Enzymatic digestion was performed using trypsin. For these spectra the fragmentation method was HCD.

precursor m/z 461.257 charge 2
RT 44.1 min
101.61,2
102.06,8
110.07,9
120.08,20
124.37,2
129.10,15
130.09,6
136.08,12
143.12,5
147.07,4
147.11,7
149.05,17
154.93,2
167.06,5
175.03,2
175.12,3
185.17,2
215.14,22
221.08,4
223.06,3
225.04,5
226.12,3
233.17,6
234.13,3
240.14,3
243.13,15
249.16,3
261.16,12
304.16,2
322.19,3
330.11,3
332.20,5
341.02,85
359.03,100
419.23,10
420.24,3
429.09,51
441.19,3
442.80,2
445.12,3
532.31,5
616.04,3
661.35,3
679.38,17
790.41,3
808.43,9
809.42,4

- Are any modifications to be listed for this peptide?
  No, none to report.

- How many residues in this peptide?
  A total of 8 residues.

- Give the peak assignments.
  147.11 -> y1 +K | 261.16 -> y2 +N | 332.20 -> y3 +A | 419.23 -> y4 +S | 532.31 -> y5 +L | 679.38 -> y6 +F | 808.43 -> y7 +E | 243.13 -> b2 +IE | 129.10 -> y1-H2O | 130.09 -> y1-NH3 | 790.41 -> y7-H2O | 215.14 -> a2 | 102.06 -> E immonium | 120.08 -> F immonium

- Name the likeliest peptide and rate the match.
  IEFLSANK
Confidence in the match: very high
Next best: none in contention

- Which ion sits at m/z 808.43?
  The peak at m/z 808.43 belongs to y7, i.e. the last 7 residues (EFLSANK), charge 1+.

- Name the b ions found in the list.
  b2.